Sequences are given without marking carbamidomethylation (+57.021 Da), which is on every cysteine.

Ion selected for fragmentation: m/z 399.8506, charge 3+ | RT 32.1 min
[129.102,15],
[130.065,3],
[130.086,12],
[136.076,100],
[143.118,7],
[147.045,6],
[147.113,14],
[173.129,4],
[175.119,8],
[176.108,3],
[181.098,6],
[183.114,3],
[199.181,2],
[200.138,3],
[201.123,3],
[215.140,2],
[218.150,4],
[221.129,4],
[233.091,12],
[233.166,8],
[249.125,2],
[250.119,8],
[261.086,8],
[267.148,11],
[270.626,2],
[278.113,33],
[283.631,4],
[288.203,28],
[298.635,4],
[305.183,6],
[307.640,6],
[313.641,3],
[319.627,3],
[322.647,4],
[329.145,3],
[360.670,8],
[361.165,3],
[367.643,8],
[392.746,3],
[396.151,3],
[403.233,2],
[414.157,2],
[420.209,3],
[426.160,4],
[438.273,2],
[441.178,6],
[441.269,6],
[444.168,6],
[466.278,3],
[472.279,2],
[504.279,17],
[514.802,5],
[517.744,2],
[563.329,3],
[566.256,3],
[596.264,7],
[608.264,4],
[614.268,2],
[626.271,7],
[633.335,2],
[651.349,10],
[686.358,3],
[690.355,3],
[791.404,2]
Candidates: {"YNYLSLDSAK and an aluminium ion in place of three protons (+23.958 Da), position not fixed by the fragments": 0.90}
Protein's organism: Homo sapiens
Fragment matches: 129.102 -> y1-H2O; 130.086 -> y1-NH3; 136.076 -> imm. Y; 147.113 -> y1; 200.138 -> y2-H2O; 201.123 -> y2-NH3; 218.150 -> y2; 250.119 -> a2; 261.086 -> b2-NH3; 278.113 -> b2; 305.183 -> y3; 313.641 -> y6-H2O++; 322.647 -> y6++; 426.160 -> y4-H2O; 441.178 -> b3; 444.168 -> y4; 517.744 -> y9++; 626.271 -> y6-H2O

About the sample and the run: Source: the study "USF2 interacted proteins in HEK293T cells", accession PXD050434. Sample organism: Homo sapiens. Sample details: strain: HEK293T; material: cells; genotype: overexpression of GFP-USF2; treatment: GFP-Trap pull-down (bait GFP-USF2); extract: GFP-Trap eluate. Proteolysis was carried out with trypsin. Instrument: Orbitrap Exploris 240 (fragmentation by HCD).